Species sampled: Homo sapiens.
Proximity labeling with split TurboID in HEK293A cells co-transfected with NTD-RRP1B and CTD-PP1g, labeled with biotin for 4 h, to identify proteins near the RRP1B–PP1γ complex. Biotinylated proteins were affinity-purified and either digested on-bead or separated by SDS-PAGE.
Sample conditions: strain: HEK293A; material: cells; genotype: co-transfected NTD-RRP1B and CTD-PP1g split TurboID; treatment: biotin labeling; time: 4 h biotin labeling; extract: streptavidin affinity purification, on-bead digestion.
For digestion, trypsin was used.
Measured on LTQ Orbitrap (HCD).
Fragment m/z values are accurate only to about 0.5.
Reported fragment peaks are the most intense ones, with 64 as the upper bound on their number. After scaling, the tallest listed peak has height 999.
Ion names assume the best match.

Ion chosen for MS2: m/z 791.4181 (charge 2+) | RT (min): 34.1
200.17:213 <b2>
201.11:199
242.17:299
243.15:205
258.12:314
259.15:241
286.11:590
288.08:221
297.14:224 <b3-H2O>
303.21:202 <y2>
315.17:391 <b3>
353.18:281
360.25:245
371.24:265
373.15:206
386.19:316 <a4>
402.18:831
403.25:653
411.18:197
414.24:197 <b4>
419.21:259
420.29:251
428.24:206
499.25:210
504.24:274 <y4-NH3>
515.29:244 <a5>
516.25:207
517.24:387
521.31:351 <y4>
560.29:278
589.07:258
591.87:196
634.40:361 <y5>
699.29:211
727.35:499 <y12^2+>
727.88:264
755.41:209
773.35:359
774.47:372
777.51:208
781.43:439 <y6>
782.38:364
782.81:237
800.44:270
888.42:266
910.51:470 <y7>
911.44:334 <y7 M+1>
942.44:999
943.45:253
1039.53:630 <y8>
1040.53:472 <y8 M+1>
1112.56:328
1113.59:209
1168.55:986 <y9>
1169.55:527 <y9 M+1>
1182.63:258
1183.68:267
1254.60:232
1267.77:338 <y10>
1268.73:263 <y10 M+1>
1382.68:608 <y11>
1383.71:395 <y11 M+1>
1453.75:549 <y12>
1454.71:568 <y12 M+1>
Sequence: KADVEEEFLAFRK 99%
Modifications: none
Chemical formula: C72H112N18O22
Mass error: +1.1 ppm
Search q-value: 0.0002
Organism: Homo sapiens
Observed mass: 1580.822 Da